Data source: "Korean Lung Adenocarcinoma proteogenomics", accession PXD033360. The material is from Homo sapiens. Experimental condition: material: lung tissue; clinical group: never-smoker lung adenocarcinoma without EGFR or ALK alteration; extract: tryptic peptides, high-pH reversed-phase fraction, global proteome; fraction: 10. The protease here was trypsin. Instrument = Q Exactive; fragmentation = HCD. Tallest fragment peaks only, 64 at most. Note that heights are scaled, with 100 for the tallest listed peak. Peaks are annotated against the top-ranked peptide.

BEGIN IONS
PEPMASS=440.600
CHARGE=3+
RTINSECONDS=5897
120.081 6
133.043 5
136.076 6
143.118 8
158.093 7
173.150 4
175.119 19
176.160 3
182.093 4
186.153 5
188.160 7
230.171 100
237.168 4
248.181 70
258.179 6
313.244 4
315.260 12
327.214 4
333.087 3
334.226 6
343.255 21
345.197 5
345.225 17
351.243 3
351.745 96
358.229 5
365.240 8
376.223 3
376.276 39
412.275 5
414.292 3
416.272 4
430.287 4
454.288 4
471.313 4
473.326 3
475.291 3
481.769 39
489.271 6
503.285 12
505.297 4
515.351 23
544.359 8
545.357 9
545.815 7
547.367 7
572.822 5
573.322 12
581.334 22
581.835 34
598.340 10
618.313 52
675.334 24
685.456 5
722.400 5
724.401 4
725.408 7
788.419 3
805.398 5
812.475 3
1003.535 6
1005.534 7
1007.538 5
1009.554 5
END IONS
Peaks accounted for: 376.276 [y1 +K[TMT6plex]], 351.745 [y4^2 +GLR], 489.271 [y6^2 +C[Carbamidomethyl]D], 343.255 [b1 +[TMT6plex]-I], 503.285 [b2 +C[Carbamidomethyl]], 618.313 [b3 +D], 675.334 [b4 +G], 788.419 [b5 +L], 515.351 [y2-NH3], 258.179 [y2-NH3^2], 685.456 [y4-NH3], 315.260 [a1], 475.291 [a2], 327.214 [internal-GLR], 333.087 [internal-C[Carbamidomethyl]DG], 133.043 [Imm-C(cam)], 230.171 [tag ion]
Proposed peptide: [TMT6plex]-IC[Carbamidomethyl]DGLRK[TMT6plex] (prob. 0.99)
PTMs: a TMT 6/10/11-plex tag on the N-terminus, carbamidomethylation on C2 and a TMT 6/10/11-plex tag on K7; Formula: C51[13C]8H104N14[15N]2O15S; Calculated mass: 1318.7797 Da; Intensity explained: 49%; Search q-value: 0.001; Taxon: Homo sapiens; Measured neutral mass: 1318.778 Da; Residues whose order the peaks leave open: none